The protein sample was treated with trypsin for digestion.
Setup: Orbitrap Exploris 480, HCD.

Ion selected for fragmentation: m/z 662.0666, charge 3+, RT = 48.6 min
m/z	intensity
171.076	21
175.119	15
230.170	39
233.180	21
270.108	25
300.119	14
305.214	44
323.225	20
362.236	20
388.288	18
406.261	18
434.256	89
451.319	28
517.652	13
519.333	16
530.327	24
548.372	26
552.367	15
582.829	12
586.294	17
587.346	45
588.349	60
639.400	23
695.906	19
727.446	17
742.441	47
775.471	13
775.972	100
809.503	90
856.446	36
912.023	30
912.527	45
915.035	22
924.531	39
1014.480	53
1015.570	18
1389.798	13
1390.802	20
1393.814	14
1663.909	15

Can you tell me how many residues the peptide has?
Residues: 10.

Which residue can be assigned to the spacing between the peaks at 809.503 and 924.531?
Gap of 115.028 observed, consistent with residue mass 115.027 for asparagine (N) with deamidation.

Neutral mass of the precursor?
Neutral mass = 3 × (m/z − 1.00728) = 1983.178 Da.

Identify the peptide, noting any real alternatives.
[+304.2071]-EPPK[+304.2071]N[+0.9840]GISTK[+304.2071]
Confidence: 99%
Other candidates: none found

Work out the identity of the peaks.
305.214 intact tag; 406.261 a1; 434.256 b1; 451.319 y1; 517.652 y9³⁺; 552.367 y2; 588.349 b5²⁺; 639.400 y3; 727.446 y8²⁺; 742.441 PPK[+304.2071]N[+0.9840] internal; 775.972 y9²⁺; 809.503 y5; 924.531 y6